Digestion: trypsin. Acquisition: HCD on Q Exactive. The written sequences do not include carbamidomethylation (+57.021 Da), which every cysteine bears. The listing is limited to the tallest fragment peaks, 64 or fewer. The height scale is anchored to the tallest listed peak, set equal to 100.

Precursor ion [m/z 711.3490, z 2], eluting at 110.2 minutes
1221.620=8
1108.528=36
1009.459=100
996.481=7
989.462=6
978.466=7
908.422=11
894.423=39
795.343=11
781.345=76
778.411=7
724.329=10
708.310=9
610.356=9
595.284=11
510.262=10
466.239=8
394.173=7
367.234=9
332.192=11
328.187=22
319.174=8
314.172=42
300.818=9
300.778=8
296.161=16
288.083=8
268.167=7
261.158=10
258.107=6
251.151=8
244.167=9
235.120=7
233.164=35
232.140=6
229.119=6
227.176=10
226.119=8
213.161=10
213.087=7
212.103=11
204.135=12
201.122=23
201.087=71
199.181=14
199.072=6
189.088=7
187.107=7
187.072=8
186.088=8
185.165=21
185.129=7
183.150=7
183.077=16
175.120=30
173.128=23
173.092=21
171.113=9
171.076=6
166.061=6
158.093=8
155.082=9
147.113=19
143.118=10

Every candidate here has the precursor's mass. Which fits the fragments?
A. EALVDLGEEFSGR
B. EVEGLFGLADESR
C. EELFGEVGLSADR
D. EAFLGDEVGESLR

It is A, EALVDLGEEFSGR. Matched b and y ions stand at 13 for A, 3 for B, 1 for C and 3 for D.

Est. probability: 99%
Labelled peaks: LG-CO internal (143.118); y1-NH3 (158.093); LG internal (171.113); a2 (173.092); y1 (175.120); b2-H2O (183.077); AL internal (185.129); LV-CO internal (185.165); GE internal (187.072); b2 (201.087); DL-CO internal (201.122); LV internal (213.161); DL internal (229.119); y2 (232.140); b3-H2O (296.161); b3 (314.172); y3 (319.174); LVD internal (328.187); y4 (466.239); b5-H2O (510.262); y5 (595.284); y6 (724.329); y7 (781.345); y8 (894.423); y9 (1009.459); y10 (1108.528); y11 (1221.620)